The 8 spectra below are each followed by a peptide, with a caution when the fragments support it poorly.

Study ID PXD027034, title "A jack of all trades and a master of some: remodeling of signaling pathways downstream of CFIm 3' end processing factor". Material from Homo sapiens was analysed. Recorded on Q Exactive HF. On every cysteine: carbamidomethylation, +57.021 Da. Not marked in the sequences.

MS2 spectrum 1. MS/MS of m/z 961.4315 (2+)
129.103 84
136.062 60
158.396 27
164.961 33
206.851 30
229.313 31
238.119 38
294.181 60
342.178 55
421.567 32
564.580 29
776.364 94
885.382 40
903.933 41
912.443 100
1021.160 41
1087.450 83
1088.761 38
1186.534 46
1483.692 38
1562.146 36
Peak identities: none made
Leading candidate: no confident match

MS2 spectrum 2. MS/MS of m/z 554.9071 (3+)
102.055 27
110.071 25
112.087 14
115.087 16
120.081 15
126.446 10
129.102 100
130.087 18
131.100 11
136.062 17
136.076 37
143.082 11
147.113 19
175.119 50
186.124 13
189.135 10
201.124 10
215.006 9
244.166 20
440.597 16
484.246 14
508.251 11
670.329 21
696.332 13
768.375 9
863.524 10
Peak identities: none made
Leading candidate: no peptide assigned

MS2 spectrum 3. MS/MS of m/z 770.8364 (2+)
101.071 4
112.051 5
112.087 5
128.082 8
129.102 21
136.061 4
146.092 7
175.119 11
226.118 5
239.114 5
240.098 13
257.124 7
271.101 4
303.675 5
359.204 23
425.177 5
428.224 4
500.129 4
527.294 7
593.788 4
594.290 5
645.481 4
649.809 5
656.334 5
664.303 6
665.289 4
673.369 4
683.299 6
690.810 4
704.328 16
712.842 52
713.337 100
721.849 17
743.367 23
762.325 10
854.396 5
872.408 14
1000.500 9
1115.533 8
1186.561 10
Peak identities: 175.119 is y1+ +R | 359.204 is y3+ +PS | 257.124 is b2+ +QQ | 428.224 is y4-H3PO4+ | 527.294 is y5-H3PO4+ | 656.334 is y6-H3PO4+ | 743.367 is y7-H3PO4+ | 872.408 is y8-H3PO4+ | 1000.500 is y9-H3PO4+ | 1115.533 is y10-H3PO4+ | 1186.561 is y11-H3PO4+ | 593.788 is y11-H3PO4++ | 239.114 is b2-H2O+ | 240.098 is b2-NH3+ | 425.177 is b4-H2O+ | 683.299 is b6-NH3+ | 101.071 is a1+ | 721.849 is p-H3PO4++ | 762.325 is p-NH3++ | 112.087 is immonium R-NH3 | 594.290 is y11-H3PO4++ iso1
Leading candidate: QQADKESEVS[+79.9663]PSR
Chance of being right: 0.98
Taxon: Homo sapiens
Order not fixed by the main ion series: A3-S10, P11-S12

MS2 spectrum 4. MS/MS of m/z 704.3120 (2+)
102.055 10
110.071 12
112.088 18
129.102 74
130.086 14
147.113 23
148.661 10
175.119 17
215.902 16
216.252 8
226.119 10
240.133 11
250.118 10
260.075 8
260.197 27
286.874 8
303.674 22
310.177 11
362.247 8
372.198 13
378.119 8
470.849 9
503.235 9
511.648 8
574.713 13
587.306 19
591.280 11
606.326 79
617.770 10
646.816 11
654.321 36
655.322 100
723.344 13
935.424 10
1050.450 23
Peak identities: none made
Leading candidate: unknown

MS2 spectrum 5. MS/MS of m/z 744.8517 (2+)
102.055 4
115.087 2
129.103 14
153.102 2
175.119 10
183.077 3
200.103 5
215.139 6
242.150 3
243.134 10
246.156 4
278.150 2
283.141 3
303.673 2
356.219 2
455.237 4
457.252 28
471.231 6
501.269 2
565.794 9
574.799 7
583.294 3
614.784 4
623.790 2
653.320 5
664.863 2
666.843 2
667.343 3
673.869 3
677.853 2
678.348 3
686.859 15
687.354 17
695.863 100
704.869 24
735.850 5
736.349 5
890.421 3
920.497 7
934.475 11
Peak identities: none made
Leading candidate: unknown

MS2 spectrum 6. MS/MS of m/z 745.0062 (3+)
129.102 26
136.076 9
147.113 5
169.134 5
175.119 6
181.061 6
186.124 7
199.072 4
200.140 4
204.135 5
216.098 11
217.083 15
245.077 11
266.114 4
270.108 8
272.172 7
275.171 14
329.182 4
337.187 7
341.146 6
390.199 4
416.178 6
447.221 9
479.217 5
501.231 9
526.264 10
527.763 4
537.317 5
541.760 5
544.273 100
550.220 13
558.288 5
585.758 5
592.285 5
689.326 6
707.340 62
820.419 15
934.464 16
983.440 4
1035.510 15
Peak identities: 147.113 is y1+ +K | 204.135 is y2+ +G | 275.171 is y3+ +A | 390.199 is y4+ +D | 447.221 is y5+ +G | 544.273 is y6+ +P | 707.340 is y7+ +Y | 820.419 is y8+ +I | 934.464 is y9+ +N | 1035.510 is y10+ +T | 245.077 is b2+ +DE | 558.288 is b5+ +GKK | 550.220 is b10++ | 129.102 is y1-H2O+ | 186.124 is y2-H2O+ | 526.264 is y6-H2O+ | 689.326 is y7-H2O+ | 501.231 is b10-H3PO4++ | 217.083 is a2+ | 216.098 is TN internal | 270.108 is PGD internal | 329.182 is TNI internal | 341.146 is PGDA internal | 136.076 is immonium Y
Leading candidate: DEGKKTS[+79.9663]ASDVTNIYPGDAGK
Chance of being right: 0.40
Other possibilities: DEGKKTSAS[+79.9663]DVTNIYPGDAGK (0.30); DEGKKT[+79.9663]SASDVTNIYPGDAGK (0.30)
Same sequence; the site is what is uncertain.
Taxon: Homo sapiens

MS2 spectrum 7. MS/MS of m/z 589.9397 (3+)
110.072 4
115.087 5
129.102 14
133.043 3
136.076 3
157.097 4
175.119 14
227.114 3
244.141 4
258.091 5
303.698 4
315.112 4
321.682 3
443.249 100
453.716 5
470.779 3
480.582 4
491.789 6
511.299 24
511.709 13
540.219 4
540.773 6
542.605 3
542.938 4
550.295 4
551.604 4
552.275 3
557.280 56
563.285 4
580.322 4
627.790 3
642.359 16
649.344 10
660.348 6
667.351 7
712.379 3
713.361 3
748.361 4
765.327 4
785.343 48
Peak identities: none made
Leading candidate: no reliable match

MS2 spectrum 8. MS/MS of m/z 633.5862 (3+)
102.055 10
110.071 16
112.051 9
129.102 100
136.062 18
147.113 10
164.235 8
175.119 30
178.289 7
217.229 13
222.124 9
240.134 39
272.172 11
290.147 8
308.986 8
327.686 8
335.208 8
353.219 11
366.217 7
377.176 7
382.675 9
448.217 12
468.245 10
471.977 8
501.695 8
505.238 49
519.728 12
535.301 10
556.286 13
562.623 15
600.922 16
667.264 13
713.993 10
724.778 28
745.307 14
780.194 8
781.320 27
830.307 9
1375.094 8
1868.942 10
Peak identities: none made
Leading candidate: not identified